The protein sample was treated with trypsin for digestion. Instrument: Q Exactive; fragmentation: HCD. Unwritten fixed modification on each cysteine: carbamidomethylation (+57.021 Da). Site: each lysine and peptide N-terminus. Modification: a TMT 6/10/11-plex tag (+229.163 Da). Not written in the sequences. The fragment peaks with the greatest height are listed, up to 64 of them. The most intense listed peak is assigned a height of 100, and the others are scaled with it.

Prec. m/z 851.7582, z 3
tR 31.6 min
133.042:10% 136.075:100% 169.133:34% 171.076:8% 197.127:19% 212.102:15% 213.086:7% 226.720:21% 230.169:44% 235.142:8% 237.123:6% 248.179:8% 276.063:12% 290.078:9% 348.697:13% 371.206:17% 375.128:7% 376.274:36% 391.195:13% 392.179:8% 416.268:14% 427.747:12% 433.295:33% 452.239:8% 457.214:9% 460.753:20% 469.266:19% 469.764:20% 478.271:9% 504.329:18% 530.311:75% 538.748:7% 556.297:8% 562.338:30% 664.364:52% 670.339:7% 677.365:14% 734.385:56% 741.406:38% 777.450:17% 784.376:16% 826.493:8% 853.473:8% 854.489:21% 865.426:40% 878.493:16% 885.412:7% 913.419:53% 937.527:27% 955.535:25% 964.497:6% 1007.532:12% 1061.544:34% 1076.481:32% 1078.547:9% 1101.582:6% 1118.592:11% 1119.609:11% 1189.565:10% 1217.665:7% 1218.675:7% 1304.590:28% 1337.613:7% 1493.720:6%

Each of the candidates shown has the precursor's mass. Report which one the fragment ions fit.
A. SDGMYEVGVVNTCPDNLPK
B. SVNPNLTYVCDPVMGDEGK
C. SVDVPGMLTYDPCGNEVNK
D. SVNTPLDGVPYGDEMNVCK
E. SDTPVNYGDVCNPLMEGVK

B, which is SVNPNLTYVCDPVMGDEGK.

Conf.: 0.99
Annotation:
136.075  imm. Y
530.311  b(3)
734.385  y(5)
230.169  intact tag
865.426  y(6)
741.406  b(5)
376.274  y(1)
1061.544  y(8)
169.133  int PV-CO
433.295  y(2)
562.338  y(3)
937.527  b(7)-H2O
955.535  b(7)
854.489  b(6)
197.127  int PV
212.102  int NP
677.365  y(4)
416.268  b(2)
276.063  int CD
1118.592  b(8)
1119.609  b(8) iso1
133.042  imm. C(cam)
826.493  a(6)
375.128  int VCD
1218.675  b(9) iso1
1217.665  b(9)
213.086  int DP
964.497  y(7)
1101.582  b(8)-NH3